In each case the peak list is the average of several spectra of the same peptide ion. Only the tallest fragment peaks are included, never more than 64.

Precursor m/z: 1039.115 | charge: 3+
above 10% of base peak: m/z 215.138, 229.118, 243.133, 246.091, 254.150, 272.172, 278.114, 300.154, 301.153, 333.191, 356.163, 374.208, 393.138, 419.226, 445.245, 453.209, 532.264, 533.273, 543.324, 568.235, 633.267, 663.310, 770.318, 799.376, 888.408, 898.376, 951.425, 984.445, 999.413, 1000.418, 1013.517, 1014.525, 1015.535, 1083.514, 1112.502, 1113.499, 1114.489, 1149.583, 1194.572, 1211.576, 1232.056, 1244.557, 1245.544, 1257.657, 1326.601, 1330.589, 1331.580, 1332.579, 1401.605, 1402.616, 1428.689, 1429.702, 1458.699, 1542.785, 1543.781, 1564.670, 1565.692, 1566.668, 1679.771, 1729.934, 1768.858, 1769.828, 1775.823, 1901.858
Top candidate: ELMN[Deamidated]YDFTAQMEN[Deamidated]SLDQVANHEAEWK
Confidence in the match: 85%
Runners-up: none close
Mods: deamidation on N4 and deamidation on N13 | Elemental formula: C134H195N33O49S2 | Monoisotopic mass: 3114.3223 Da | Share of listed intensity explained: 18% | Backbone bonds with an ion: 9 of 25 | Organism: Escherichia coli
Fragment annotation: 333.191 = y2+; 533.273 = y4+; 799.376 = y6+; 984.445 = y8+; 1083.514 = y9+; 1211.576 = y10+; 1326.601 = y11+; 1901.858 = y16+; 951.425 = y16++; 243.133 = b2+; 1194.572 = y10-NH3+; 356.163 = b3-H2O+; 215.138 = a2+

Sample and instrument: organism=Escherichia coli. Fragmented using HCD.